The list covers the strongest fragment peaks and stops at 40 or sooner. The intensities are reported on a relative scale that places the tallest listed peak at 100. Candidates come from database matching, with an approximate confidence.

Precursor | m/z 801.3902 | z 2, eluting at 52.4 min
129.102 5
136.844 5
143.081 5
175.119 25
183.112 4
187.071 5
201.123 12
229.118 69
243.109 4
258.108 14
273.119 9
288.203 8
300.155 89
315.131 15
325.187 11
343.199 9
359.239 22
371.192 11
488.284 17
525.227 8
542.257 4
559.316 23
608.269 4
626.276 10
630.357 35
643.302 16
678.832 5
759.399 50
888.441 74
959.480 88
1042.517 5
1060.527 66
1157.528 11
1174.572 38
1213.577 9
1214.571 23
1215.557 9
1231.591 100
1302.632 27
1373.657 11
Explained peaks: y1 = 175.119; y2 = 288.203; y3 = 359.239; y4 = 488.284; y5 = 559.316; y6 = 630.357; y7 = 759.399; y8 = 888.441; y9 = 959.480; y10 = 1060.527; y11 = 1174.572; y12 = 1231.591; y13 = 1302.632; y14 = 1373.657; b2 = 229.118; b3 = 300.155; b4 = 371.192; b6 = 542.257; b7 = 643.302; y10-H2O = 1042.517; y12-H2O = 1213.577; y12-NH3 = 1214.571; b6-NH3 = 525.227; b7-NH3 = 626.276; a2 = 201.123; a4 = 343.199; int(AA) = 143.081; int(DA) = 187.071; int(AGN) = 243.109; int(DAA) = 258.108; int(GNT) = 273.119; int(DAAG) = 315.131
Candidates, best first: {"LDAAGNTAEEAAEALR": "99%"}
Molecular formula: C65H108N20O27; Calculated mass: 1600.7693 Da; Precursor mass error: -2.1 ppm; Bond coverage: 14 of 15; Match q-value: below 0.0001; Protein: Chromosome partition protein Smc (smc, A1B5M8); Neutral mass: 1600.766 Da; Order not shown by the fragments: L1-D2

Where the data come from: The sample under study is from Paracoccus denitrificans SD1. The sample: material: cells. The proteins underwent trypsin digestion. Acquisition: HCD on Orbitrap Exploris 480.